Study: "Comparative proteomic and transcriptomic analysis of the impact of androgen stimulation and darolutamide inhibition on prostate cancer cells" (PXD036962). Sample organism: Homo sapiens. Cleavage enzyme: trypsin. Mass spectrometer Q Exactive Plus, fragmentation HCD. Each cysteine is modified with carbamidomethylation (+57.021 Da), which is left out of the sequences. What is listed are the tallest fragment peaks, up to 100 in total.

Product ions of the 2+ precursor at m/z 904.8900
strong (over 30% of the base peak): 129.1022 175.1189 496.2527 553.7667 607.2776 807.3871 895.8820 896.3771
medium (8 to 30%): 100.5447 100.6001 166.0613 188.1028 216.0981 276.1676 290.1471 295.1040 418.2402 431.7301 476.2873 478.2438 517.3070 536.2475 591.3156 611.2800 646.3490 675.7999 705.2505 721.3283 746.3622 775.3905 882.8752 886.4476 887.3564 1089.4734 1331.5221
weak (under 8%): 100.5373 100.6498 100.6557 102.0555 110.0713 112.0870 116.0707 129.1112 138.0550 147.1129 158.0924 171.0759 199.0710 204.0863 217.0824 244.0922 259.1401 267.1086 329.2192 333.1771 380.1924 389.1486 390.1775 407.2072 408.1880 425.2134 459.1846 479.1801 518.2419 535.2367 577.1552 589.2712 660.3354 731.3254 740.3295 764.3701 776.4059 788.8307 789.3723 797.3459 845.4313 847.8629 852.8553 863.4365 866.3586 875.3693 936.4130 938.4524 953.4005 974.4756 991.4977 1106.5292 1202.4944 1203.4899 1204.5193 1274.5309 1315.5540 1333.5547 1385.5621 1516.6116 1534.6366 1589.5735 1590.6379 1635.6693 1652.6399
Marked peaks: 175.1189 y1 +R; 276.1676 y2 +T; 407.2072 y3 +M; 478.2438 y4 +A; 607.2776 y5 +E; 431.7301 y7^2 +VR; 991.4977 y8 +E; 496.2527 y8^2; 1106.5292 y9 +D; 553.7667 y9^2; 611.2800 y10^2 +D; 675.7999 y11^2 +E; 740.3295 y12^2 +E; 797.3459 y13^2 +N; 847.8629 y14^2 +T; 216.0981 b2 +NT; 459.1846 b4 +NE; 1202.4944 b10; 1331.5221 b11 +E; 158.0924 y1-NH3; 259.1401 y2-NH3; 390.1775 y3-NH3; 589.2712 y5-H2O; 746.3622 y6-NH3; 845.4313 y7-NH3; 974.4756 y8-NH3; 1204.5193 y10-NH3; 1333.5547 y11-NH3; 731.3254 y12-H2O^2; 788.8307 y13-NH3^2; 199.0710 b2-NH3; 1385.5621 b12-NH3; 188.1028 a2; 895.8820 precursor-H2O^2; 896.3771 precursor-NH3^2; 244.0922 int. NE; 102.0555 immonium E; 112.0870 immonium R-NH3; 1203.4899 b10 isotope
Peptide: NTNEEDDEVREAMTR
Conf.: very strong
Modified residues: none | Precursor error: +0.7 ppm | Intensity explained: 52% | Backbone bonds with an ion: 13 of 14 | Protein match: Double-strand break repair protein MRE11 (MRE11, P49959) | Location: 511-525 | Protein's organism: Homo sapiens | Observed mass: 1807.765 Da | Order not shown by the fragments: V9-R10